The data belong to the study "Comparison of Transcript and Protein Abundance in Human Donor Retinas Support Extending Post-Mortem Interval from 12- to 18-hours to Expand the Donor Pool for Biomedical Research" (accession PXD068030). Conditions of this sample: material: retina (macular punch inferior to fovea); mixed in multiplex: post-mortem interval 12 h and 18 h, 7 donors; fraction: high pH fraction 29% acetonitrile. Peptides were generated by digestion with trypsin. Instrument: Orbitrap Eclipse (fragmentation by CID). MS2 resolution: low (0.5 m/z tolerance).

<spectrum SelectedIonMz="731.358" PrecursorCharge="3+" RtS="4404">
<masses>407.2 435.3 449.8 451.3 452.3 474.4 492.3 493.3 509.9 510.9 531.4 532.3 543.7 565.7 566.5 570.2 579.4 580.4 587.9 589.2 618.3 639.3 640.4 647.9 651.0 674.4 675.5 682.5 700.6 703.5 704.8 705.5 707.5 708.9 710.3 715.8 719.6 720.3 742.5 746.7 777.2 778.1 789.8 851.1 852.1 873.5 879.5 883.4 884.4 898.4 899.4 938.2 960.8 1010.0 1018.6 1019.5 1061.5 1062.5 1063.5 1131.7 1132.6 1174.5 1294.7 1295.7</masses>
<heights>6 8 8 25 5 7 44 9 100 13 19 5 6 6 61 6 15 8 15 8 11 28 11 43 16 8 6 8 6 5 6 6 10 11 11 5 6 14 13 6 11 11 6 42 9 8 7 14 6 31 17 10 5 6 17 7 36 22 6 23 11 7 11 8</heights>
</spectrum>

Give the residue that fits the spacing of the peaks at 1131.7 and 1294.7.
Between the peaks lies a gap of 163.0, matching tyrosine (Y), for which the residue mass is 163.1.

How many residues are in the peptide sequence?
A total of 15 residues.

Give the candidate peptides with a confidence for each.
1. [TMTpro]-QVWDNALYC[Carbamidomethyl]VM[Oxidation]GPYR [very strong, 99%]

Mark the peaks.
435.3 → y3
449.8 → y7++
492.3 → y4
493.3 → y4 isotope
509.9 → b6++
531.4 → y8++
566.5 → b7++
587.9 → y9++
639.3 → y5
640.4 → y5 isotope
647.9 → b8++
720.3 → y6-H2O
851.1 → b11++
879.5 → b12++
898.4 → y7
899.4 → y7 isotope
1018.6 → b6
1019.5 → b6 isotope
1061.5 → y8
1062.5 → y8 isotope
1131.7 → b7
1132.6 → b7 isotope
1174.5 → y9
1294.7 → b8
1295.7 → b8 isotope